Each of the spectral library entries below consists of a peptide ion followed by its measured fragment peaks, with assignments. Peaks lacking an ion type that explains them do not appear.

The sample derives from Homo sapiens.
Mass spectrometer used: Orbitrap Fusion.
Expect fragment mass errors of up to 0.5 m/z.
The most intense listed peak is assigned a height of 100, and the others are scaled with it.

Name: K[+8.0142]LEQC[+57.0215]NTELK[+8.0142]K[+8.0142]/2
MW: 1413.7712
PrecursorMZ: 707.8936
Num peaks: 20
137.08 100 y_1-18
155.06 20 y_1
232.13 9 b_2-18
250.07 9 b_2
273.11 9 y_2-18
291.21 18 y_2
362.03 7 b_3-17
404.19 23 y_3
507.28 7 b_4
639.96 15 y_10^2
698.65 20 precursor-18^2
908.37 9 y_7
1011.38 15 b_8
1012.47 11 b_8 isotope
1036.40 10 y_8
1037.42 7 y_8 isotope
1124.49 21 b_9
1125.49 9 b_9 isotope
1165.51 17 y_9
1166.50 12 y_9 isotope
Confidence in the match: very strong, 99%

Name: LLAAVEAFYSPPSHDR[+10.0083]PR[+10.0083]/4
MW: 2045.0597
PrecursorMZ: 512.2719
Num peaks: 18
167.08 11 y_1-18
185.12 45 y_1
199.22 35 a_2
227.17 17 b_2
282.17 20 y_2
298.16 15 b_3
369.22 29 b_4
370.22 10 b_4 isotope
448.26 26 y_3
491.34 100 y_8^2
534.61 79 y_9^2
616.33 66 y_10^2
668.34 12 b_7
689.93 31 y_11^2
725.50 31 y_12^2
789.95 19 y_13^2
839.43 10 y_14^2
884.41 13 y_7
Confidence in the match: very strong, 99%